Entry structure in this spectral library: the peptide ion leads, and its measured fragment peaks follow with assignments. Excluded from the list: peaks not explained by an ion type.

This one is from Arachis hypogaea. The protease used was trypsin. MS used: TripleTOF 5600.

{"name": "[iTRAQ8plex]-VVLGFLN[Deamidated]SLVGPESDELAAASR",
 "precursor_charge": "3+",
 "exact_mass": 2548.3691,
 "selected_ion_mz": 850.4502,
 "ions": [[201.124, 19, "internal SL"], [227.101, 28, "internal PE"], [404.222, 23, "y4"], [404.277, 100, "b1"], [503.347, 65, "b2"], [616.435, 37, "b3"], [673.467, 67, "b4"], [802.504, 25, "b5-H2O"], [919.462, 84, "y9"], [933.600, 21, "b6"], [1048.491, 25, "y10"], [1048.647, 35, "b7"], [1117.663, 26, "b8-H2O"], [1135.664, 29, "b8"], [1145.559, 25, "y11"], [1202.579, 65, "y12"], [1230.736, 18, "b9-H2O"], [1301.646, 49, "y13"]]}
Est. probability: 99%